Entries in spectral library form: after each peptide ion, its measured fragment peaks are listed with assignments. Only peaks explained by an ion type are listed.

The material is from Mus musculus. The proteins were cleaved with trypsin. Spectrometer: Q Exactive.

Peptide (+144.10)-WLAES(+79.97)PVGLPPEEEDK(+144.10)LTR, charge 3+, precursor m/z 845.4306
[679.3571, 1000][y10^2]  [175.1191, 859][y1]  [630.8317, 773][y9^2]  [713.3730, 575][b5-H3PO4]  [1357.7085, 480][y10]
[1260.6599, 461][y9]  [515.3101, 458][b3]  [145.1087, 456][cleaved tag]  [661.4468, 405][y4]  [966.5156, 306][b8-H3PO4]
[444.2712, 223][b2]  [331.1902, 195][b1]  [331.2281, 169][y4^2]  [169.1338, 161][internal PV-CO]  [697.2661, 143][internal PPEEED]
[644.3504, 141][b4]  [810.4258, 138][b6-H3PO4]  [1163.5999, 131][y8]  [517.7842, 124][y7^2]  [112.0871, 112][Imm-R-NH3]
[158.0923, 108][y1-NH3]  [254.1495, 103][internal PVG]  [1527.8055, 102][y12]  [197.1284, 65][internal PV]  [909.4955, 63][b7-H3PO4]
[102.0552, 62][Imm-E]  [621.8290, 59][y9-H2O^2]  [195.1129, 58][internal PP]  [670.8494, 55][y10-NH3^2]
Est. probability: 99%

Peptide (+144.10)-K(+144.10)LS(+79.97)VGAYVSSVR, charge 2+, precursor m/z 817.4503
[768.4610, 1000][precursor-H3PO4^2]  [1119.6166, 313][y11-H3PO4]  [175.1192, 308][y1]  [1006.5323, 196][y10-H3PO4]  [838.4432, 121][y8]
[136.0759, 97][Imm-Y]  [599.4108, 96][b3-H3PO4]  [145.1092, 92][cleaved tag]  [989.6066, 84][b7-H3PO4]  [495.3059, 76][b7-H3PO4^2]
[417.3062, 76][b1]  [413.7749, 73][b6-H3PO4^2]  [937.5131, 70][y9]  [158.0925, 67][y1-NH3]  [698.4796, 58][b4-H3PO4]
[112.0872, 58][Imm-R-NH3]  [826.5369, 55][b6-H3PO4]  [187.1079, 45][internal VS]  [257.1609, 44][y2-NH3]  [448.2519, 44][y4]
[530.3901, 44][b2]  [274.1878, 38][y2]  [159.1130, 23][internal VS-CO]  [502.3958, 22][a2]  [530.2965, 21][y5-NH3]
[361.2192, 21][y3]  [710.3815, 21][y6]  [430.2431, 21][y4-H2O]  [755.5034, 20][b5-H3PO4]  [547.3207, 18][y5]
Est. probability: 99%

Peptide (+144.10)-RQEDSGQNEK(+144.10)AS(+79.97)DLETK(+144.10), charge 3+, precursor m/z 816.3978
[783.7390, 1000][precursor-H3PO4^3]  [673.3391, 550][b4]  [392.2632, 542][y2]  [634.3900, 411][y4]  [291.2149, 402][y1]
[858.4125, 351][b13-H3PO4^2]  [730.8722, 296][b10^2]  [889.4737, 217][y7-H3PO4]  [838.9388, 203][y13-H3PO4^2]  [145.1086, 172][cleaved tag]
[818.4376, 157][y6-H3PO4]  [581.3401, 156][y8-H3PO4^2]  [979.4772, 130][b15-H3PO4^2]  [521.3058, 118][y3]  [766.8920, 117][b11^2 M+1]
[1188.5387, 99][b9]  [558.3120, 94][b3]  [1059.4913, 91][b8]  [749.4177, 87][y5]  [800.9003, 81][b12-H3PO4^2]
[766.3873, 81][b11^2]  [1160.5398, 77][a9]  [914.9562, 76][b14-H3PO4^2]  [530.2516, 75][b8^2]  [645.8624, 64][y9-H3PO4^2]
[656.3143, 57][b4-NH3]  [1024.9998, 39][y16-H3PO4^2]  [503.2954, 38][y3-H2O]  [374.2520, 38][y2-H2O]  [896.4543, 33][y14-H3PO4^2]
Est. probability: 99%

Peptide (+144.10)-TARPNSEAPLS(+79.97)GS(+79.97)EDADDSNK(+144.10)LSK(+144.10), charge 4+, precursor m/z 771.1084
[971.5035, 1000][b8]  [482.8050, 857][y6^2]  [486.2554, 778][b8^2]  [540.3194, 664][y7^2]  [900.4661, 552][b7]
[378.2468, 521][y2]  [450.7356, 510][b7^2]  [633.3489, 455][y9^2]  [291.2154, 412][y1]  [183.1494, 376][internal PL-CO]
[943.5051, 347][a8]  [534.7819, 314][b9^2]  [102.0554, 283][Imm-E]  [491.3305, 140][y3]  [439.2902, 134][y5^2]
[789.8950, 134][y12-H3PO4^2]  [872.4657, 133][a7]  [382.2678, 132][y4^2]  [964.6019, 113][y6]  [818.4037, 101][y13-H3PO4^2]
[145.1084, 95][cleaved tag]  [211.1440, 89][internal PL]  [245.0764, 85][internal ED]  [597.8328, 82][y8^2]
Est. probability: 99%

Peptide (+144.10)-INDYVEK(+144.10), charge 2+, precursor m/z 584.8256
[291.2140, 1000][y1]  [145.1084, 840][cleaved tag]  [487.2629, 765][b3]  [420.2570, 593][y2]  [682.3891, 489][y4]
[519.3268, 330][y3]  [911.4616, 276][y6]  [402.2463, 253][y2-H2O]  [393.1407, 230][internal NDY]  [136.0760, 212][Imm-Y]
[230.1968, 167][a1]  [650.3267, 162][b4]  [258.1926, 125][b1]  [230.0771, 114][internal ND]  [797.4116, 92][y5]
[749.3945, 86][b5]  [372.2358, 56][b2]  [622.3308, 53][a4]  [894.4311, 52][y6-NH3]  [102.0552, 45][Imm-E]
[274.1869, 44][y1-NH3]  [251.1034, 32][internal DY-CO]  [279.0974, 29][internal DY]
Est. probability: 99%